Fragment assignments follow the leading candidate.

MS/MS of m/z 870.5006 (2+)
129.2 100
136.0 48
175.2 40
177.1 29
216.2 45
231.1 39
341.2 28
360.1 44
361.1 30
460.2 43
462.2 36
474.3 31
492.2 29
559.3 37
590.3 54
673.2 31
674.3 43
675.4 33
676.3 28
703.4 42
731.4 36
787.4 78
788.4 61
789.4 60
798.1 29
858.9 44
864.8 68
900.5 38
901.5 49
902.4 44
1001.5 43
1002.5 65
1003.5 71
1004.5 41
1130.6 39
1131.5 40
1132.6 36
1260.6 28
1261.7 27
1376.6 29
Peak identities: 231.1 y2 | 492.2 b4 | 674.3 y6-H2O | 474.3 b4-H2O | 136.0 imm Y
Suggested sequence: ISKYTDVLKQYGILV
Assignment confidence: low, 60%

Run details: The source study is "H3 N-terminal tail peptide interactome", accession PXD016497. The material is from Xenopus laevis. Sample conditions: material: egg extract; extract: biotinylated H3.3 N-terminal tail peptide pull-down, streptavidin beads. The digest was prepared with trypsin. Mass spectrometer Orbitrap Fusion, fragmentation HCD. Fragment m/z values are accurate only to about 0.5.